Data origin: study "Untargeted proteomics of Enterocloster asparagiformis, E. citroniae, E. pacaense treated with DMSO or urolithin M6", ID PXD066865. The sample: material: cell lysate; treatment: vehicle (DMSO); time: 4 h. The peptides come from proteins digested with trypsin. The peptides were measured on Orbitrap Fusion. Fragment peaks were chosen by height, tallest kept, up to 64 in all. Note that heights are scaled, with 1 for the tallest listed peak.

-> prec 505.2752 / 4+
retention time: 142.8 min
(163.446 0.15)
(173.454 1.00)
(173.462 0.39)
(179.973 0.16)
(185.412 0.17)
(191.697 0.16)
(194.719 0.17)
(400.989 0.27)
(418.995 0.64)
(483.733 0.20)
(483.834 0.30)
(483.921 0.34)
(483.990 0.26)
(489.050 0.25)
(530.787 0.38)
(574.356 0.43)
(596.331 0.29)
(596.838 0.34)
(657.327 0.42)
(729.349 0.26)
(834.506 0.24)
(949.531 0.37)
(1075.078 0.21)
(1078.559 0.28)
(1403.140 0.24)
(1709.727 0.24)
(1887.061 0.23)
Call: DKGDLGAAVLEDFIADIKK (confidence 0.90)
Modified residues: none; Theoretical neutral mass: 2017.0732 Da; Precursor mass error: -0.7 ppm; Cleavages seen: 6 of 18; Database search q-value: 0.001; Source protein: Threonine--tRNA ligase (thrS, A0ABV1DC25); Position in protein: 559-577; Species: Enterocloster hominis; Precursor neutral mass: 2017.072 Da
Annotation: 574.356: y5, 657.327: b7, 530.787: y9-H2O^2, 949.531: y8, 596.838: y10^2 M+1, 596.331: y10^2, 1078.559: y9, 834.506: y7